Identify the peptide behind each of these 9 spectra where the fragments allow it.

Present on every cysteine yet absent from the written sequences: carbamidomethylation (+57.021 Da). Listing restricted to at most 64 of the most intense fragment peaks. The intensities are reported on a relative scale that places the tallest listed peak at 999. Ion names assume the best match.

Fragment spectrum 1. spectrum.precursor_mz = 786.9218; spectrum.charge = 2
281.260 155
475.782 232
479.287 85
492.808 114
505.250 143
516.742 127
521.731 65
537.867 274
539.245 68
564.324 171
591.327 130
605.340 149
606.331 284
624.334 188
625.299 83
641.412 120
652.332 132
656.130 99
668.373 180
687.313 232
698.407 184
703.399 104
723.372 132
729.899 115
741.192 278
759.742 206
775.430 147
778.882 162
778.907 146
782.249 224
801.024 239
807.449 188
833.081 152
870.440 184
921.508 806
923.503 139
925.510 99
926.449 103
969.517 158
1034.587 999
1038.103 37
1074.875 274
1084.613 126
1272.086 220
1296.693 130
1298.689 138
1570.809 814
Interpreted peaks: 1034.59 y8, 921.51 y7, 870.44 b7, 969.52 b8, 652.33 b5, 591.33 y9(2+), 1296.69 y10, 703.40 y5, 539.25 b4
Putative IDs:
#1 YLDFIFAVK(+86.04)NEK (prob. 50%)
#2 YLDFIFAVKNEK(+86.04) (prob. 35%)
Measured neutral mass: 1571.829 Da

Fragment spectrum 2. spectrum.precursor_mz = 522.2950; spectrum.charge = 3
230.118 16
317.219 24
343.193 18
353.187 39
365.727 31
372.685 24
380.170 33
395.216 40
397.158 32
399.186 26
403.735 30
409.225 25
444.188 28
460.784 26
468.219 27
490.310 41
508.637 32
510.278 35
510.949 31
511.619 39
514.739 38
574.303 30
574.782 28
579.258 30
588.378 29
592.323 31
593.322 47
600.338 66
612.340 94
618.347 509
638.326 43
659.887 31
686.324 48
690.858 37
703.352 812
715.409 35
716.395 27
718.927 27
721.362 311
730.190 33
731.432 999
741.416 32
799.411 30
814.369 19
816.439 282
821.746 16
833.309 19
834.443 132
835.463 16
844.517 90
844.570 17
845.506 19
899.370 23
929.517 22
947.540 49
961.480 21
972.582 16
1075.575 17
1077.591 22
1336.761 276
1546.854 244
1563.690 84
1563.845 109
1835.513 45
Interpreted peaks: 731.43 y5, 703.35 b6-H2O, 618.35 y4, 721.36 b6, 816.44 b7-H2O, 1336.76 y10, 834.44 b7, 612.34 y9(2+), 844.52 y6, 600.34 y4-H2O, 947.54 b8, 380.17 int HNQ, 659.89 y10-H2O(2+), 929.52 b8-H2O, 972.58 y7
Putative IDs:
#1 EVIHNQLLEK(+86.04)QK (prob. 65%)
#2 EVIHNQLLEKQK(+86.04) (prob. 25%)
Measured neutral mass: 1563.863 Da

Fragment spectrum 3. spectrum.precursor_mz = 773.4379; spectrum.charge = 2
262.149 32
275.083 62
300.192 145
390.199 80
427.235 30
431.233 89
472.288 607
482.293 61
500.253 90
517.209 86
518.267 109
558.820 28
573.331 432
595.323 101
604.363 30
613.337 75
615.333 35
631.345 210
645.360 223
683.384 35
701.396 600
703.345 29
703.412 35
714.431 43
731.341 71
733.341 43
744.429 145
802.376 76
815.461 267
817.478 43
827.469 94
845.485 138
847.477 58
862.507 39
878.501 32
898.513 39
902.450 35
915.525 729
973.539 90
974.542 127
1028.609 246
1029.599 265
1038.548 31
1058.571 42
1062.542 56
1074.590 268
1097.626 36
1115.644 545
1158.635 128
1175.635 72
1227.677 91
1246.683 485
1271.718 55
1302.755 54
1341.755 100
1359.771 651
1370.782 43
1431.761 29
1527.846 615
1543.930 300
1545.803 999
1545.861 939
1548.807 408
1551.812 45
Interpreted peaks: 1545.86 prec, 915.53 y7, 1359.77 y11, 472.29 y4, 701.40 y6, 1115.64 y9, 1246.68 y10, 573.33 y5, 1074.59 b9, 1028.61 y8, 631.35 b6, 300.19 b3, 845.49 b7, 518.27 b5, 1341.76 y11-H2O, 827.47 b7-H2O, 500.25 b5-H2O, 973.54 b8, 431.23 b4, 613.34 b6-H2O, 1097.63 y9-H2O, 683.38 y6-H2O, 615.33 y10-NH3(2+), 262.15 y2
Putative IDs:
#1 SVLMSLK(+86.04)QTPLSR (prob. 90%)
Modified residues: hydroxyisobutyrylation on K7
Theoretical neutral mass: 1544.8596 Da
Explained intensity: 57%
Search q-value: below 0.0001
Measured neutral mass: 1544.861 Da

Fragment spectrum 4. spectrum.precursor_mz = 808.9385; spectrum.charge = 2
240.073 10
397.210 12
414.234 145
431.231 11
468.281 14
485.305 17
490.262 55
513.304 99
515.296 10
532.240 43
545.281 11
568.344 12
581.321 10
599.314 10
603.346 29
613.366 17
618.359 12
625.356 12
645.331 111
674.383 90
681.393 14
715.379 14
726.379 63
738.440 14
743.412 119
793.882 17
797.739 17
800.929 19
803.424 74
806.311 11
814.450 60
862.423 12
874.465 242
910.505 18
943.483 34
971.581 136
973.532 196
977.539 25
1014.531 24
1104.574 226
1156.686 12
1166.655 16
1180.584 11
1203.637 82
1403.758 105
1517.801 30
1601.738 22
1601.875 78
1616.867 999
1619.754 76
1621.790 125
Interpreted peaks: 1616.87 prec, 874.47 y8, 1104.57 y10, 973.53 y9, 414.23 b3, 743.41 b6, 1403.76 y12, 513.30 b4, 674.38 y6, 1203.64 y11, 803.42 y7, 726.38 b6-NH3, 814.45 b7, 490.26 y4, 1517.80 y13, 603.35 y5, 1014.53 b9, 485.31 a4, 397.21 b3-NH3, 431.23 int K(+72.02)VM
Putative IDs:
#1 VNK(+72.02)VMVAEALDISR (prob. 75%)
Measured neutral mass: 1615.862 Da

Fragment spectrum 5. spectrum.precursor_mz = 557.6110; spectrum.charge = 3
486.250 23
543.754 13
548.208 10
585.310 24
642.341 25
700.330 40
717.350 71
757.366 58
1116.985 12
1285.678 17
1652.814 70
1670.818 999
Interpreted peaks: 1670.82 prec, 757.37 y7, 700.33 b6, 642.34 y6, 585.31 b5, 486.25 y4, 543.75 b9(2+)
Putative IDs:
#1 RLAEDDK(+86.04)DGVMAHK (prob. 40%)
Measured neutral mass: 1669.811 Da

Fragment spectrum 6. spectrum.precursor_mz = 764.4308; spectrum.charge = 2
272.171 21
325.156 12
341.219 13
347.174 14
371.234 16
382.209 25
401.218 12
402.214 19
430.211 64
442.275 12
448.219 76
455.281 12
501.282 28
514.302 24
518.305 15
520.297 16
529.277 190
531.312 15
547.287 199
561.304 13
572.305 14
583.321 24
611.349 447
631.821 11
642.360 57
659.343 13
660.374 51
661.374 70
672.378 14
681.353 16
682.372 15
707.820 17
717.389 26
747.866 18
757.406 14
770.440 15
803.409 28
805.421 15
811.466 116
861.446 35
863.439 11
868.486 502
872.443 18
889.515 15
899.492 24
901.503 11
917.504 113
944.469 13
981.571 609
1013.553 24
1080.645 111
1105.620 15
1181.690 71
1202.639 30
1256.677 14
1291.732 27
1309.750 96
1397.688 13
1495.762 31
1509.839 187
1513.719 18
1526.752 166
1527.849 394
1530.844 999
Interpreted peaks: 981.57 y8, 868.49 y7, 611.35 y5, 1527.85 prec, 547.29 b5, 529.28 b5-H2O, 811.47 y6, 917.50 b8, 1080.65 y9, 1309.75 y11, 448.22 b4, 1181.69 y10, 430.21 b4-H2O, 642.36 b6-H2O, 660.37 b6, 1291.73 y11-H2O, 717.39 b7, 514.30 y4, 899.49 b8-H2O, 272.17 y2, 682.37 y12-NH3(2+), 889.52 a8, 347.17 b3, 1256.68 b11, 401.22 y3
Putative IDs:
#1 FAQTVIGK(+72.02)PIEPR (prob. 75%)
Measured neutral mass: 1526.847 Da

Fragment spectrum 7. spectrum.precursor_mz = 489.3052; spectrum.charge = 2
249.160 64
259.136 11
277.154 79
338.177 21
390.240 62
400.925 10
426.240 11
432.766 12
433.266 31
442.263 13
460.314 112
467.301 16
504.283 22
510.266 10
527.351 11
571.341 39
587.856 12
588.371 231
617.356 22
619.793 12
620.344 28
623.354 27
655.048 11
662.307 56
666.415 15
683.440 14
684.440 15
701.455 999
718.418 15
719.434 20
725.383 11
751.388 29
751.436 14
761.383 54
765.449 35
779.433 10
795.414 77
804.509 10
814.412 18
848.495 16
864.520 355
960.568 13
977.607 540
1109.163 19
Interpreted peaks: 701.46 y5, 977.61 prec, 864.52 y6, 588.37 y4, 460.31 y3, 277.15 b2, 249.16 a2, 390.24 b3, 571.34 y4-NH3, 504.28 int YLQV, 442.26 int QVK(+86.04), 432.77 y6(2+)
Putative IDs:
#1 IYLQVK(+86.04)K (prob. 80%)
#2 IYLQVKK(+86.04) (prob. 5%)
Measured neutral mass: 976.596 Da

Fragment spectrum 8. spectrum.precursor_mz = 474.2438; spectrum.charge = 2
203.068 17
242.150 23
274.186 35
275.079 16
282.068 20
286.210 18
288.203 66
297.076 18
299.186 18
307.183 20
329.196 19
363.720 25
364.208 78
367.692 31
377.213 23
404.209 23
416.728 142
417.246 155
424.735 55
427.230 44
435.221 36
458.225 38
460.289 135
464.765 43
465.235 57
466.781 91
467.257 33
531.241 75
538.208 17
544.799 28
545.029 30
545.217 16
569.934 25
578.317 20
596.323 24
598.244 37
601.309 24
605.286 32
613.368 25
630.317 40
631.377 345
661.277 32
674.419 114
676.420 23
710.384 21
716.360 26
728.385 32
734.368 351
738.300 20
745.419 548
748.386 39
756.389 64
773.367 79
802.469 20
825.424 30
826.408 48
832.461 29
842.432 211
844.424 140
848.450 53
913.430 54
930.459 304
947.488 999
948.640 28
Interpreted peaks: 745.42 y5, 631.38 y4, 417.25 y3, 416.73 y6(2+), 773.37 b6, 364.21 y5-H2O(2+), 531.24 b4, 288.20 y2, 465.24 prec-H2O(2+), 458.23 int NK(+86.04)E, 613.37 y4-H2O, 203.07 b2
Putative IDs:
#1 DSNK(+86.04)EIR (prob. 90%)
Modified residues: hydroxyisobutyrylation on K4
Theoretical neutral mass: 946.4720 Da
Explained intensity: 31%
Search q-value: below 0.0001
Measured neutral mass: 946.473 Da

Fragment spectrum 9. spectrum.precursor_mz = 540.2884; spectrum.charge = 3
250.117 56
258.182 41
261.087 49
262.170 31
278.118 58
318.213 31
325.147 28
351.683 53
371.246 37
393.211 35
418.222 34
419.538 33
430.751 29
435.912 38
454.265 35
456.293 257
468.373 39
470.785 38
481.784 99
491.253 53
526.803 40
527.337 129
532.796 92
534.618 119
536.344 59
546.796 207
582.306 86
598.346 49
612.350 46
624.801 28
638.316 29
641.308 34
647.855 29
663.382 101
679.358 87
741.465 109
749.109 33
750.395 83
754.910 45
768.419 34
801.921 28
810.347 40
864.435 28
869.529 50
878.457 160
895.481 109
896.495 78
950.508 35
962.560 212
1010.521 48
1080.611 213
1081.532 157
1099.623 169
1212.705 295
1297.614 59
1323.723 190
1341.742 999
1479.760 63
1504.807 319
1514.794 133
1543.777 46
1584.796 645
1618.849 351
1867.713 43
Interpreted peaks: 1341.74 y10, 1618.85 prec, 1504.81 y11, 1212.71 y9, 962.56 y7, 1323.72 y10-H2O, 1099.62 y8, 534.62 prec-NH3(3+), 481.78 y7(2+), 536.34 y4, 278.12 b2, 250.12 a2, 598.35 y9-NH3(2+), 261.09 b2-NH3
Putative IDs:
#1 NYELHPDK(+86.04)YILK (prob. 90%)
Modified residues: hydroxyisobutyrylation on K8
Theoretical neutral mass: 1617.8403 Da
Explained intensity: 43%
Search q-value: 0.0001
Measured neutral mass: 1617.843 Da

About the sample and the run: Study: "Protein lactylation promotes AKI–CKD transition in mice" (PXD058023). Taxon: Mus musculus. Digested with trypsin. The instrument was timsTOF Pro. The software merged each recognised isotope cluster into one peak at charge 1.